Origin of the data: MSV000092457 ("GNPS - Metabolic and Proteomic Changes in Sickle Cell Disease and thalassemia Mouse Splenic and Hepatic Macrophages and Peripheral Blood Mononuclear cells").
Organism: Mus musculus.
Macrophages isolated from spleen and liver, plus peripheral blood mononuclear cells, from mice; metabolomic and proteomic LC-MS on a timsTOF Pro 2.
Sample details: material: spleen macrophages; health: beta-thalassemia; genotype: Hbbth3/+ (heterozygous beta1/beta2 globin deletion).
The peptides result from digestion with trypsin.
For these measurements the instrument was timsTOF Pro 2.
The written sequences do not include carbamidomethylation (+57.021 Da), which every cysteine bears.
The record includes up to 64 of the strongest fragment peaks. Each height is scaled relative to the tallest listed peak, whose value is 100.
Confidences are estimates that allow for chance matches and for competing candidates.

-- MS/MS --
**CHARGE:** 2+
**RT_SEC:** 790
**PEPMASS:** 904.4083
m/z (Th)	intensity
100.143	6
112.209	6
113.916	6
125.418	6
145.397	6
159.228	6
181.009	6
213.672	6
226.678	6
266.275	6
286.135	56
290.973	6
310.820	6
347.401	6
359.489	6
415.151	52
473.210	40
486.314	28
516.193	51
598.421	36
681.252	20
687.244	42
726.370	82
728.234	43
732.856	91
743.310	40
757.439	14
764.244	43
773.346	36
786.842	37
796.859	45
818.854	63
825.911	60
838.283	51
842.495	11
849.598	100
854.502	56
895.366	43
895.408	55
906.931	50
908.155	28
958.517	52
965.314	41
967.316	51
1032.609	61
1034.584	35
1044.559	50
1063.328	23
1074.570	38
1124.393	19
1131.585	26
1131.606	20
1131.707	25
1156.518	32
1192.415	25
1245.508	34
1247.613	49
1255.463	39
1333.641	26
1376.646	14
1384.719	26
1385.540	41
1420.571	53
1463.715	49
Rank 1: ESESEDSSDDEPLIKK
Confidence: 90%
Not ruled out: none found
Molecular formula: C73H118N18O35; Intensity explained: 14%; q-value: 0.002
Peak annotations: precursor-H2O^2 895.408 | b4-H2O 415.151 | y9 1044.559 | b7 764.244 | y5 598.421 | y10 1131.585 | b10-H2O 1063.328 | y7 842.495